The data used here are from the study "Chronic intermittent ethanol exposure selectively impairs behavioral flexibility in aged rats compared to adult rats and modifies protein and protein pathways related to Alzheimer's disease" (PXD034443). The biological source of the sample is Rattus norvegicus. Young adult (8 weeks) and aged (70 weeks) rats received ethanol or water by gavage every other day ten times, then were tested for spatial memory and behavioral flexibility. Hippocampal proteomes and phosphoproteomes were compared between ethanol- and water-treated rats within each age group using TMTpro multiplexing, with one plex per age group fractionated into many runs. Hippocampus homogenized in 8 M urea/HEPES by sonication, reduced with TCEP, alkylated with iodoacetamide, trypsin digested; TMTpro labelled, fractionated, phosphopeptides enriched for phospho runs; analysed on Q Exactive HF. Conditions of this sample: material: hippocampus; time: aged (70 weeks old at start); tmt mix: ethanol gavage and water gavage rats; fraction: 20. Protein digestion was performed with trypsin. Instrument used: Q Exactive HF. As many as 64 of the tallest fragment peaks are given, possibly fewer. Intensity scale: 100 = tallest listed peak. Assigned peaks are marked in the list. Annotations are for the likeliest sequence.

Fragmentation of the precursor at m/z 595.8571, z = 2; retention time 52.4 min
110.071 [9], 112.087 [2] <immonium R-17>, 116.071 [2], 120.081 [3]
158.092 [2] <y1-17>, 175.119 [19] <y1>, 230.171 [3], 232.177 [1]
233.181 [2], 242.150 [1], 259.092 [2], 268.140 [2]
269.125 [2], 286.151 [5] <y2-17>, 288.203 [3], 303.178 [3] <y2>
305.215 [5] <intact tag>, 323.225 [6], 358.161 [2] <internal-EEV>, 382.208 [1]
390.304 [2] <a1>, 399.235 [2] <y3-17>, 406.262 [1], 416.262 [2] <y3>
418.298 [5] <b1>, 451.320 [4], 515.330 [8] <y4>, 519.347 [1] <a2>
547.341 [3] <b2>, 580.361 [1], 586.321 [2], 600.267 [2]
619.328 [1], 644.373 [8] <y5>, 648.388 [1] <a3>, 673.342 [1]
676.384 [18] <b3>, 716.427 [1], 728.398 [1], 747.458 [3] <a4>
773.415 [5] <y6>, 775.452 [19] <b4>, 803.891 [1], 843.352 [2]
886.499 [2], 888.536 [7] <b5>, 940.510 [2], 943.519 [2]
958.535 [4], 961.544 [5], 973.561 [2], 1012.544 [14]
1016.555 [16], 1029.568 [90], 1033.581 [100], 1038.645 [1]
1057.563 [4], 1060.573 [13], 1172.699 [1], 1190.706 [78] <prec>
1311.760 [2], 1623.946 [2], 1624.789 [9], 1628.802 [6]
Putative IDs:
- (tmtpro)-IEEVIQR [50%]
- (tmtpro)-IEEVLQR [25%]
- (tmtpro)-LEEVLQR [25%]
I/L variants: identical fragment masses.